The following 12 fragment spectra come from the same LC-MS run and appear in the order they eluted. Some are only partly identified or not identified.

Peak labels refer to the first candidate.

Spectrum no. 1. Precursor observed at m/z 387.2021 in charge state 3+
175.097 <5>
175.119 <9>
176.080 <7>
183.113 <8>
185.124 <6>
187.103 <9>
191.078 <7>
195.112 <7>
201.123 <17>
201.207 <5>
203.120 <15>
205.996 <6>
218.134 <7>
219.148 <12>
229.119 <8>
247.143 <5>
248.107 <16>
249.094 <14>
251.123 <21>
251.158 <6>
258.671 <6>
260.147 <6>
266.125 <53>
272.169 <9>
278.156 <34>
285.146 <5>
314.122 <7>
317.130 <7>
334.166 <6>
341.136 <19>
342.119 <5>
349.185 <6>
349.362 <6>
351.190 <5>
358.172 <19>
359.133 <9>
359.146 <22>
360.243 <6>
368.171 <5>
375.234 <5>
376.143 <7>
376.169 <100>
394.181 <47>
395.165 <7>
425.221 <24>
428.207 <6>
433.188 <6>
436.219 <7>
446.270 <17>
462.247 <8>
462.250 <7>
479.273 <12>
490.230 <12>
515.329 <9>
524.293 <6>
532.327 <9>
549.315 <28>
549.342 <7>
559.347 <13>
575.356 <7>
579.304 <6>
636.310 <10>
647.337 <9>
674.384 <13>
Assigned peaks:
278.16 → y(2)
425.22 → y(3)
524.29 → y(4)
266.13 → b(2)
394.18 → b(3)
636.31 → b(5)
249.09 → b(2)-NH3
376.17 → b(3)-H2O
Suggested sequence: HQQLEVFMK
Posterior probability: 95%
Mods: none | Chemical formula: C52H82N14O14S | Matched intensity: 36% | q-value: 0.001 | Neutral mass: 1158.584 Da

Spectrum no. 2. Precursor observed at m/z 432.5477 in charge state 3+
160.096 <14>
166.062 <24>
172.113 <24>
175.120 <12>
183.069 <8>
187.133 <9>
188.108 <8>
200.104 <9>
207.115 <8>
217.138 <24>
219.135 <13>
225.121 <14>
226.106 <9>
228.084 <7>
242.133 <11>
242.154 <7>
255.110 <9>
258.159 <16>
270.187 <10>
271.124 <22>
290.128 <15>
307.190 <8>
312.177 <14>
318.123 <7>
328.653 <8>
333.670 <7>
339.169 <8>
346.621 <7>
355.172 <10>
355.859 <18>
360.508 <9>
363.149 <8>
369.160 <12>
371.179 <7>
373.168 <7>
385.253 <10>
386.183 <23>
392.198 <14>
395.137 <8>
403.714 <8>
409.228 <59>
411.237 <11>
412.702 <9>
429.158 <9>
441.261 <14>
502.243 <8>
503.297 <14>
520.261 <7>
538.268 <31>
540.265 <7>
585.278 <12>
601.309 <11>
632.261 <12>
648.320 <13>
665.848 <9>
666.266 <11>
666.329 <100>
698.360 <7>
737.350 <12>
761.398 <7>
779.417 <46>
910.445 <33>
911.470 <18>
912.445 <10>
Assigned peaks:
175.12 → y(1)
312.18 → y(2)
409.23 → y(3)
538.27 → y(4)
666.33 → y(5)
333.67 → y(5)++
779.42 → y(6)
910.45 → y(7)
200.10 → b(2)
386.18 → b(3)
392.20 → y(3)-NH3
520.26 → y(4)-H2O
648.32 → y(5)-H2O
761.40 → y(6)-H2O
540.27 → y(8)-NH3++
369.16 → b(3)-NH3
Suggested sequence: AQWMIQEPHR
Posterior probability: 99%
Mods: none | Chemical formula: C57H86N18O15S | Matched intensity: 42% | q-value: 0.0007 | Neutral mass: 1294.621 Da

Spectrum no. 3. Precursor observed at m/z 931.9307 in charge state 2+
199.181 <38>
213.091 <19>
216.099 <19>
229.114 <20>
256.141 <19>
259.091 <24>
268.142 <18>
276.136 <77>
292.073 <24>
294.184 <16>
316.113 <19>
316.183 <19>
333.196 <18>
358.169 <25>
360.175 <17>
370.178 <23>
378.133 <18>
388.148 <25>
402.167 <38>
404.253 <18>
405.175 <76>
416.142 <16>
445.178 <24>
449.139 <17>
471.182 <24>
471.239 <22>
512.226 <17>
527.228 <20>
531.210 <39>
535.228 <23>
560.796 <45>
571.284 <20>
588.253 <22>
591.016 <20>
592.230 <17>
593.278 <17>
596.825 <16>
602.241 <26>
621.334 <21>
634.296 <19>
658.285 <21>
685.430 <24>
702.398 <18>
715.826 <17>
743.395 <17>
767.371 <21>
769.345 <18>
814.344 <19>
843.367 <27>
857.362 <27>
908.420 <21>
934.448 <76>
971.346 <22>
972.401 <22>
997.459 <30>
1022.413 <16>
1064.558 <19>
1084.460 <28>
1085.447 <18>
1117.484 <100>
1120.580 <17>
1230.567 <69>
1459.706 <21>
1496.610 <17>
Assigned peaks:
857.36 → y(6)
1117.48 → y(8)
1230.57 → y(9)
276.14 → b(2)
405.18 → b(3)
388.15 → b(3)-NH3
471.24 → int(EEVI)
Suggested sequence: FQEEVIPYHEEWEK
Posterior probability: 40%
Not ruled out: anything else (confidence 60%)
Neutral mass: 1861.847 Da

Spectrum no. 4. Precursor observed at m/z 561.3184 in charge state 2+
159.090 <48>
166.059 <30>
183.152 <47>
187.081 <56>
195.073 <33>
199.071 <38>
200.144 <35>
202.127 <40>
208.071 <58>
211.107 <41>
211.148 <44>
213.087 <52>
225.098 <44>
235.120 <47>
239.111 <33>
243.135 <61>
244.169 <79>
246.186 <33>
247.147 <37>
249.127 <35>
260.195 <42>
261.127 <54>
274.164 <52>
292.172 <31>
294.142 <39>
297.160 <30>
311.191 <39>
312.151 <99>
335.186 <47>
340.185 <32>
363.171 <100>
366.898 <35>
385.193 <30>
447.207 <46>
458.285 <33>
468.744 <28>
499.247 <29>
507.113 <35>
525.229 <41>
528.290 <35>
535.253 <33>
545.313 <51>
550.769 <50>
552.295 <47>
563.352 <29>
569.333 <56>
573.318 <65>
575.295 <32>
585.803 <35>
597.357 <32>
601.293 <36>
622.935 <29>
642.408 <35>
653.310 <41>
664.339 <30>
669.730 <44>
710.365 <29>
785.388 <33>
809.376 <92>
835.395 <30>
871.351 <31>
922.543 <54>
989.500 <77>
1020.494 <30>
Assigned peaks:
260.20 → y(2)
563.35 → y(5)
922.54 → y(8)
297.16 → b(3)
Suggested sequence: AQPYVGVFLK
Posterior probability: 55%
Not ruled out: anything else (confidence 45%)
Neutral mass: 1120.622 Da

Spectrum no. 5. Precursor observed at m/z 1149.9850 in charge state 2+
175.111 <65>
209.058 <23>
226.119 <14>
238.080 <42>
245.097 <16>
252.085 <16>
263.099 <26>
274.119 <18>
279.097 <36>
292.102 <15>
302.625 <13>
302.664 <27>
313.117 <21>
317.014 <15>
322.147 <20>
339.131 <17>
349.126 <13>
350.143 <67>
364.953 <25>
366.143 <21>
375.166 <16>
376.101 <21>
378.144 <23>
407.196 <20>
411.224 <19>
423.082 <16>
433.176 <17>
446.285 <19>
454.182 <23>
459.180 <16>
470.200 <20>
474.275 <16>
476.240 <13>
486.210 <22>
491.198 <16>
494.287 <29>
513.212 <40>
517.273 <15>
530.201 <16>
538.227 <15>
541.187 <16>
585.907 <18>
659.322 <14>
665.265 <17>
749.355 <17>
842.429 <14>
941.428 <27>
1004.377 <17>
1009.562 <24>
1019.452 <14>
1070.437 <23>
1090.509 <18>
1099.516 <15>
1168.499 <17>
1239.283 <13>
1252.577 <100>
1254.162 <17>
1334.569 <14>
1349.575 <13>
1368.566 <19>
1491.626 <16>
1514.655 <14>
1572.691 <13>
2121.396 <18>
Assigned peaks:
1252.58 → y(12)
1514.66 → y(14)
279.10 → b(2)
1349.58 → y(13)-H2O
Suggested sequence: YDAYGSAGFDPGASSSGQGYWR
Posterior probability: 55%
Not ruled out: anything else (confidence 45%)
Neutral mass: 2297.955 Da

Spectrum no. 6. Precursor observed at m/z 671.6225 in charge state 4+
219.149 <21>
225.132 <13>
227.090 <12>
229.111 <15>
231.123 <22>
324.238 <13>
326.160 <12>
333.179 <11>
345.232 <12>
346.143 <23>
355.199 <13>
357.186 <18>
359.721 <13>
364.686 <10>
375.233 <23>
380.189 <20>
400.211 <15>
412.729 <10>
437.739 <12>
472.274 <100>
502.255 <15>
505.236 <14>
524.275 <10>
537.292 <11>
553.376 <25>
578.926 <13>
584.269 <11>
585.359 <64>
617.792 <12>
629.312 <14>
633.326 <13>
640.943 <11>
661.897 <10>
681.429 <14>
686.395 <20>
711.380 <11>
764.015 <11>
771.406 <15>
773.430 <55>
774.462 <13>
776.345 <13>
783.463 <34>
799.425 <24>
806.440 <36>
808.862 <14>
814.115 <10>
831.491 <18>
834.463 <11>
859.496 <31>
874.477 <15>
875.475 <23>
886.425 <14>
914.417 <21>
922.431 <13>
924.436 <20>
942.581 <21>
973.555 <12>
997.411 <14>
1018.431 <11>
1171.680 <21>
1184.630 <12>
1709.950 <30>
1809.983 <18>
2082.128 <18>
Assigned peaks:
472.27 → y(4)
585.36 → y(5)
686.40 → y(6)
773.43 → y(7)
874.48 → y(8)
437.74 → y(8)++
973.56 → y(9)
633.33 → b(6)
859.50 → b(8)
806.44 → b(14)++
1809.98 → b(16)
1709.95 → y(15)-H2O
2082.13 → b(19)-NH3
Suggested sequence: IGLDHPLIPVQHQYVVTSTIPEVK
Posterior probability: 90%
Mods: none | Chemical formula: C124H199N31O35 | Matched intensity: 35% | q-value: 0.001 | Neutral mass: 2682.461 Da

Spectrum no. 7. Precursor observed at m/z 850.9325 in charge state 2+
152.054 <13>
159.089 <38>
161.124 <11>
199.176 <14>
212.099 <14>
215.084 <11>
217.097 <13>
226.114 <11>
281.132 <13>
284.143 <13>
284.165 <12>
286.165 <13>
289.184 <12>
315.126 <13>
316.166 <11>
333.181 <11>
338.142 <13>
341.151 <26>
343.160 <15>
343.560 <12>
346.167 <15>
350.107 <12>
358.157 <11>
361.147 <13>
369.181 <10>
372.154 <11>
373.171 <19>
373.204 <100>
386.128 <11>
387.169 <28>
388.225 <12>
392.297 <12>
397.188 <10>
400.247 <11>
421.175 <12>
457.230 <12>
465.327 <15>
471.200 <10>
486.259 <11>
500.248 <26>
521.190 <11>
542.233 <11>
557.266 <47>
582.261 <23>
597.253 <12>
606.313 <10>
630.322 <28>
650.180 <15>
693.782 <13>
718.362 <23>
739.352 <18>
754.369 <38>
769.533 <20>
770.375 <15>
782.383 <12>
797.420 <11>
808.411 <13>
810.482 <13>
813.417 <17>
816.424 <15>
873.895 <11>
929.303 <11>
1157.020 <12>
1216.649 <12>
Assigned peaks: no assignments
Suggested sequence: no peptide assigned
Neutral mass: 1699.850 Da

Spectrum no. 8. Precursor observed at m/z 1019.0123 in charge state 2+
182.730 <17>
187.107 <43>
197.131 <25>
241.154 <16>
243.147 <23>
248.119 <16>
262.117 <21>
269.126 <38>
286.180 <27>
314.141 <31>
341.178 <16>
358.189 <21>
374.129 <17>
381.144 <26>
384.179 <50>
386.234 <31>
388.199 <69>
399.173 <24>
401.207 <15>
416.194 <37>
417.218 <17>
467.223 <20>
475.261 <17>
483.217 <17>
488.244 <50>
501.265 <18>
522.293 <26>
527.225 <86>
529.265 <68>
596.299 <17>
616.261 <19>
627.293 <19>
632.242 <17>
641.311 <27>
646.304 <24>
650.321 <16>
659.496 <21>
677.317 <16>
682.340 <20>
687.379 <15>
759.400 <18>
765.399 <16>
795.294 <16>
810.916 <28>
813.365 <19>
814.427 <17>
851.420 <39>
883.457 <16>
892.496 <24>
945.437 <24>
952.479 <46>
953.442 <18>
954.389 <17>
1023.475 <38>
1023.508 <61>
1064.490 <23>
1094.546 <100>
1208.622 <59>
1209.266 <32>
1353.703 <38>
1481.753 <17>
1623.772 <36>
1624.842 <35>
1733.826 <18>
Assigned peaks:
401.21 → y(3)
488.24 → y(4)
851.42 → y(7)
952.48 → y(8)
1023.51 → y(9)
1094.55 → y(10)
187.11 → b(2)
286.18 → b(3)
1733.83 → y(16)-H2O
813.37 → b(8)-NH3
416.19 → int(PGNF)
Suggested sequence: SVVEPGNFIAATSLYSPER
Posterior probability: 90%
Mods: none | Chemical formula: C91H141N23O30 | Matched intensity: 25% | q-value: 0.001 | Neutral mass: 2036.010 Da

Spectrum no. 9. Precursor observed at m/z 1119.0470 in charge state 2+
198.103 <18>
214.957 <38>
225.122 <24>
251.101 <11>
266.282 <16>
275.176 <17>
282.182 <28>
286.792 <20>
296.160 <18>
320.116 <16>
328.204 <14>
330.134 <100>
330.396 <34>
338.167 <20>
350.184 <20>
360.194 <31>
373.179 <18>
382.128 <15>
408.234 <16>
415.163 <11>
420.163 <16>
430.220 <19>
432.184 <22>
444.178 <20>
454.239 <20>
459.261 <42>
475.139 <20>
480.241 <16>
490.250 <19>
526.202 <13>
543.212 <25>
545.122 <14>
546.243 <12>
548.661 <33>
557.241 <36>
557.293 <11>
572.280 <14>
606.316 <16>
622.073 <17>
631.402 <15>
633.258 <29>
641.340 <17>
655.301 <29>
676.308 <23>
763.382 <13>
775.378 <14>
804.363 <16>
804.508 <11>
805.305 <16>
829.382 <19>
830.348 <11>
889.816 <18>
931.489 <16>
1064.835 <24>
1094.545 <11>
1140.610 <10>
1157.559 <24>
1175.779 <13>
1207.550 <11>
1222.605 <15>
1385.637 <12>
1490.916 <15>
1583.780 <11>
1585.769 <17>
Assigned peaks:
490.25 → y(4)
1222.61 → y(11)
1385.64 → y(12)
330.13 → b(3)
546.24 → y(10)-H2O++
Suggested sequence: AEELNVPVYLYGEAAQMPSR
Posterior probability: 35%
Not ruled out: anything else (confidence 65%)
Neutral mass: 2236.079 Da

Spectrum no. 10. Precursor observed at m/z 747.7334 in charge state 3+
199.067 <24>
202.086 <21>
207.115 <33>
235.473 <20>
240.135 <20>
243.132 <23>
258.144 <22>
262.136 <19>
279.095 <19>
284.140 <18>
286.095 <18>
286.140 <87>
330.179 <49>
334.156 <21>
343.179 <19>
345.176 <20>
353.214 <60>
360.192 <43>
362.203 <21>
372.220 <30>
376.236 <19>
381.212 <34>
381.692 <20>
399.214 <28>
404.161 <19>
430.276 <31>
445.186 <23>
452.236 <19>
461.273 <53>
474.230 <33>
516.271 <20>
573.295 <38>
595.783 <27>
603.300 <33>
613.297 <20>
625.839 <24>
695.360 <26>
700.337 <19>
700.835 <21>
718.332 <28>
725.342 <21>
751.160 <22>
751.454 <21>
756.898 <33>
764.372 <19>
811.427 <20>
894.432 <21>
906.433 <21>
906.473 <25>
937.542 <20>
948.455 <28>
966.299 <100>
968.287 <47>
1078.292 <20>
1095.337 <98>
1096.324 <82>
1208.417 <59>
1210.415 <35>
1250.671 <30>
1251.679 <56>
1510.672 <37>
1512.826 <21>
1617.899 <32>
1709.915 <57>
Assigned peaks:
430.28 → y(4)
751.45 → y(7)
376.24 → y(7)++
937.54 → y(8)
1250.67 → y(12)
625.84 → y(12)++
1512.83 → y(14)
756.90 → y(14)++
906.47 → b(17)++
330.18 → b(3)-H2O
613.30 → b(6)-NH3
207.12 → a(2)
Suggested sequence: FSIANPVYVGNAAWAHILAAR
Posterior probability: 70%
Not ruled out: anything else (confidence 30%)
Neutral mass: 2240.178 Da

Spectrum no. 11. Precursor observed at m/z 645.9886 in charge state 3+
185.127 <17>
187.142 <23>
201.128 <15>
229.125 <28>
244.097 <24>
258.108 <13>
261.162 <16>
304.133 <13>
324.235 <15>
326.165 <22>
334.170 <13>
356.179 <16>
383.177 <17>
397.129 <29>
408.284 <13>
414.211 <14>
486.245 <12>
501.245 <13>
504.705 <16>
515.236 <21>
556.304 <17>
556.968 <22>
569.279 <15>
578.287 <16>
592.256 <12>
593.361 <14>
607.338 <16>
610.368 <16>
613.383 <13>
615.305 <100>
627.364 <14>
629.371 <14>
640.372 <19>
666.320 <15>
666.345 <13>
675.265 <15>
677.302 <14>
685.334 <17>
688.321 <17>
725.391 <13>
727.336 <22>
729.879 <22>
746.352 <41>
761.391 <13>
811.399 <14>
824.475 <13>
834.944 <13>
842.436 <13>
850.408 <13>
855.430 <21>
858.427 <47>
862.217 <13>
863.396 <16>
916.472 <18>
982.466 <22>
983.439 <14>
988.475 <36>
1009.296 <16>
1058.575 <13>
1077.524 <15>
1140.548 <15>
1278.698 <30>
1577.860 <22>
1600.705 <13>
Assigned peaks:
746.35 → y(6)
988.48 → y(8)
615.31 → b(5)
1077.52 → b(9)
187.14 → a(2)
Suggested sequence: TIDWVSFVEIMPQN[+0.9840]QK
Posterior probability: 45%
Not ruled out: TIDWVSFVEIMPQNQ[+0.9840]K (confidence 5%); TIDWVSFVEIMPQ[+0.9840]NQK (confidence 5%); anything else (confidence 45%)
The fragments leave the site open.
Neutral mass: 1934.944 Da

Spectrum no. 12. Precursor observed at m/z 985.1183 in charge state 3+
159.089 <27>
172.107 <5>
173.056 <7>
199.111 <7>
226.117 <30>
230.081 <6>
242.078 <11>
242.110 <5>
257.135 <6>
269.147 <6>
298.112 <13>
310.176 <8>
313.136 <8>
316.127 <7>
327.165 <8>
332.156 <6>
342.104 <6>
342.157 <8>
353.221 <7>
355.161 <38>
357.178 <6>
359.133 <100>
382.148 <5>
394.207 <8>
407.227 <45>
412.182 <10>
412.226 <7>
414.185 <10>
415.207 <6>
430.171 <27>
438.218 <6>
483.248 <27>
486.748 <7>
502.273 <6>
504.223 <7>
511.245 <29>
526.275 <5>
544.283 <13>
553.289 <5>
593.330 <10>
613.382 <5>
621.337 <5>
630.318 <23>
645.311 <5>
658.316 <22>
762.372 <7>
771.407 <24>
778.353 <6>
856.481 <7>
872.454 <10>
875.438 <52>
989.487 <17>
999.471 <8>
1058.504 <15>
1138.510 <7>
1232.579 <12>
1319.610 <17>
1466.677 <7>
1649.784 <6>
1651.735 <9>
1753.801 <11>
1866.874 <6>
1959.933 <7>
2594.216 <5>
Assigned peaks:
310.18 → y(2)
407.23 → y(3)
544.28 → y(4)
875.44 → y(7)
438.22 → y(7)++
989.49 → y(8)
1232.58 → y(10)
1319.61 → y(11)
1466.68 → y(12)
1753.80 → y(15)
1866.87 → y(16)
173.06 → b(1)
359.13 → b(2)
430.17 → b(3)
526.28 → y(4)-H2O
226.12 → int(APG)
332.16 → int(PFS)
355.16 → int(PGAE)
357.18 → int(AEGV)
412.18 → int(PGAEG)
511.25 → int(PGAEGV)
159.09 → imm W
Suggested sequence: [+43.0058]-EWAPGAEGVFLTGEFSGWNPFSHPYK
Posterior probability: 90%
Mods: carbamylation on the N-terminus | Chemical formula: C140H185N33O39 | Matched intensity: 56% | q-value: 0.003 | Neutral mass: 2952.333 Da

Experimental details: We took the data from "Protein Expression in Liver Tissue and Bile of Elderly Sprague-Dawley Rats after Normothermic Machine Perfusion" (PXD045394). Species of origin: Rattus norvegicus. Experimental condition: strain: Sprague-Dawley; material: liver tissue. The peptides come from proteins digested with trypsin. Mass spectrometer used: impact II.